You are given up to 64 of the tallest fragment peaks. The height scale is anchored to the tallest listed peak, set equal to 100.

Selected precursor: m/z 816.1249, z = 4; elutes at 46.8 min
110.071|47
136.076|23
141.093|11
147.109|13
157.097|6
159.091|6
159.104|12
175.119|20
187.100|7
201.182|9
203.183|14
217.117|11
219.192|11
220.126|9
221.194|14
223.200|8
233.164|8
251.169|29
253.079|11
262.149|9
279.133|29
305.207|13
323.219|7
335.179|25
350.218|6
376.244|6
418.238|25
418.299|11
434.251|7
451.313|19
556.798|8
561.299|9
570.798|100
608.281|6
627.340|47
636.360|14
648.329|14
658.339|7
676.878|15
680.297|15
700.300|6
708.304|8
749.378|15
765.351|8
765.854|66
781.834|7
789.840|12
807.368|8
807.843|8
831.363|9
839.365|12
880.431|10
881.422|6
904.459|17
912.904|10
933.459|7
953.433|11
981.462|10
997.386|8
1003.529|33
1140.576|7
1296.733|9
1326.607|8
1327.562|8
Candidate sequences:
#1 [+304.2054]-ESHPHDM[+15.9949]NM[+15.9949]YVFIEDVTMTSGIESR (0.98)
Molecular formula: C131[13C]7H213N36[15N]O48S3 | Calculated mass: 3260.4731 Da | Error: -0.8 ppm | Protein: C-type lectin (C7M84_000901, A0A3R7QW14) | Position in protein: 121-145 | Organism: Penaeus vannamei | Observed mass: 3260.470 Da
Ions assigned: {"110.071": "immonium H", "136.076": "immonium Y", "175.119": "y(1)", "749.378": "y(7)", "648.329": "y(6)", "839.365": "b(11)++", "789.840": "b(10)++", "981.462": "y(9)", "912.904": "b(12)++", "880.431": "y(8)", "262.149": "y(2)", "561.299": "y(5)", "708.304": "b(9)++", "658.339": "b(3)", "434.251": "b(1)"}

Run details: Sample origin: Penaeus vannamei. The sample: material: hepatopancreas; treatment: white spot syndrome virus infection; time: 12 h post infection. Digestion of the proteins employed trypsin. MS/MS acquired on Q Exactive HF.